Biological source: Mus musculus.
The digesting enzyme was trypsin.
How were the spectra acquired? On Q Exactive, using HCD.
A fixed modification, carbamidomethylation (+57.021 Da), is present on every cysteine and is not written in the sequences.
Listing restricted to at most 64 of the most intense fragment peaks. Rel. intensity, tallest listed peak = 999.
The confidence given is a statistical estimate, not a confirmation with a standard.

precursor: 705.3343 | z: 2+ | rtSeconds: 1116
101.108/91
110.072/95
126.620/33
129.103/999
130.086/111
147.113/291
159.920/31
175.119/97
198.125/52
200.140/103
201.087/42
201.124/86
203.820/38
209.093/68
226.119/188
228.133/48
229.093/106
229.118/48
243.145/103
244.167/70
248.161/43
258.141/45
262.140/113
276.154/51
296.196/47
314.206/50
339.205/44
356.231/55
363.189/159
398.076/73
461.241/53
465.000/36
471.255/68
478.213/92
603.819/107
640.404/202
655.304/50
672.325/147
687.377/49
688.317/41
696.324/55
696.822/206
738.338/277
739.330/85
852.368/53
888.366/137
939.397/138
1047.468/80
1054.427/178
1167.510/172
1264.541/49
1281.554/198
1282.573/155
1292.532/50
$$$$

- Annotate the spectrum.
  129.103 is y1-H2O, 147.113 is y1, 738.338 is y6, 696.822 is p-NH3^2, 1281.554 is y11, 226.119 is b2-NH3, 1054.427 is y9, 1167.510 is y10, 363.189 is y3, 672.325 is b6, 939.397 is y8, 262.140 is y2, 130.086 is y1-NH3, 243.145 is b2, 200.140 is int NI-CO, 478.213 is y4, 101.108 is a1, 201.124 is int ID-CO, 1047.468 is b9, 471.255 is b4, 696.324 is p-H2O^2, 356.231 is b3, 852.368 is y7, 655.304 is b6-NH3, 1264.541 is y11-NH3, 228.133 is int NI, 229.118 is int ID, 339.205 is b3-NH3

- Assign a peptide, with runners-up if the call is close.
  1. KNIDSNPYDTDK (confidence 99%)